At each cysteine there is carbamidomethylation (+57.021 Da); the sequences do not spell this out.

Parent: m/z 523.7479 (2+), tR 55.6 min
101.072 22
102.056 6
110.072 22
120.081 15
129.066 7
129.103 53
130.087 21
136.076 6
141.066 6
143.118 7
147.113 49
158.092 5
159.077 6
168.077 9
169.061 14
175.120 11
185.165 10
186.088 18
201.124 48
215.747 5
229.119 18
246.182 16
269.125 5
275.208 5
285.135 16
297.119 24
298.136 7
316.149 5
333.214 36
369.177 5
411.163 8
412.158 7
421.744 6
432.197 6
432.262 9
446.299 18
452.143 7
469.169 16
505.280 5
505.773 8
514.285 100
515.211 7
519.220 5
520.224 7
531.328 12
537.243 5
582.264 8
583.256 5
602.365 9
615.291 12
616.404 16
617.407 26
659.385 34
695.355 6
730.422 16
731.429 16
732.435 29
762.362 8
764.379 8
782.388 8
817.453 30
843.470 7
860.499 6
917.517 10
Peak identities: 147.113 is y1 +K, 615.291 is y6, 762.362 is y7 +F, 285.135 is b2 +FH, 129.103 is y1-H2O, 130.087 is y1-NH3, 110.072 is imm(H), 120.081 is imm(F)
Peptide matches:
- FHFPGPCGK: strong, 90%
Mods: only the fixed ones
Molecular formula: C49H67N13O11S
Mass error: +0.8 ppm
Intensity explained: 21%
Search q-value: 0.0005
From protein: NAD-dependent protein deacylase sirtuin-5, mitochondrial (Sirt5, Q8K2C6)
Organism: Mus musculus
Observed mass: 1045.481 Da
Order not fixed by the main ion series: F1-H2, P4-G8
Probably mixed in: QGQDGLLSVK (2+), giving 186.088 is b2, 246.182 is y2, 333.214 is y3, 446.299 is y4, 616.404 is y6, 731.429 is y7

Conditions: The sample was obtained from Mus musculus. Experimental condition: genotype: wild type; health: healthy. The digest was prepared with trypsin. These are HCD spectra acquired on Q Exactive HF-X.